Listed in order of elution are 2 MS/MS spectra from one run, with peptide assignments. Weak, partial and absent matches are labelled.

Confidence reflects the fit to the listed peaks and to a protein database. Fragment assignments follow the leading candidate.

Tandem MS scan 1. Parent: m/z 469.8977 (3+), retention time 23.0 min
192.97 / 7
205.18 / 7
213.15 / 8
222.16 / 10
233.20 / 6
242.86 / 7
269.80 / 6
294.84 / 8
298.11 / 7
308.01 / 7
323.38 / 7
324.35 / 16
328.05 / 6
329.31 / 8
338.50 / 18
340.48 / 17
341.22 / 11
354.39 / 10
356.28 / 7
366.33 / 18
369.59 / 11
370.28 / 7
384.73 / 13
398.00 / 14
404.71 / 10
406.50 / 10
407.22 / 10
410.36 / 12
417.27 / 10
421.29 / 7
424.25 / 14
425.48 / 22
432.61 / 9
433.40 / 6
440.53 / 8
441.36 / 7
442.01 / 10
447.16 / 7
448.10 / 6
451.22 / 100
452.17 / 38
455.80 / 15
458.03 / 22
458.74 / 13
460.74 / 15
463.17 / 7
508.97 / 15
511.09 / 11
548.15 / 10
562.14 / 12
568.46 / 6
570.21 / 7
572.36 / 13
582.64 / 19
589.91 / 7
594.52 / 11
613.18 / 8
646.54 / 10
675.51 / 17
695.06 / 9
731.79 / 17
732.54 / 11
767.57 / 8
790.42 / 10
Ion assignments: none
Assignment: unidentified

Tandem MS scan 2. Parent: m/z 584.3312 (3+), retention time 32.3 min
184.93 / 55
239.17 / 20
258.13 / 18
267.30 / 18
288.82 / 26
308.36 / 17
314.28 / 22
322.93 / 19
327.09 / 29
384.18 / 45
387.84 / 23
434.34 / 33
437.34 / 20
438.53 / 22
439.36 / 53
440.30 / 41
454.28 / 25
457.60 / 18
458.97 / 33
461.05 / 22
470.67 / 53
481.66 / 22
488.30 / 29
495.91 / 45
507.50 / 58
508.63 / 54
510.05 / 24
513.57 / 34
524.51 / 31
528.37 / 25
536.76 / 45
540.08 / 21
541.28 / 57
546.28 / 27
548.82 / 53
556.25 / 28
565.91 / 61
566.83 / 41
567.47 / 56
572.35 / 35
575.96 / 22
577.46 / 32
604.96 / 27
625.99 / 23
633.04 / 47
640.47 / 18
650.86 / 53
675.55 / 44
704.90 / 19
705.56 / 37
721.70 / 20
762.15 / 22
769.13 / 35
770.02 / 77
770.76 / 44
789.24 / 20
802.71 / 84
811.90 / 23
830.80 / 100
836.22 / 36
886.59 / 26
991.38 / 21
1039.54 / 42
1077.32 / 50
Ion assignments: none
Assignment: none found

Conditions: Taxon: Trichococcus patagoniensis. Experimental condition: strain: DSM 18806T; material: cells; treatment: growth at 30 °C; extract: French press lysate, in-gel tryptic digest; fraction: gel slice b. Protein cleavage by trypsin. Fragmentation by CID; spectra measured on LTQ Orbitrap. Fragment tolerance: 0.5 m/z.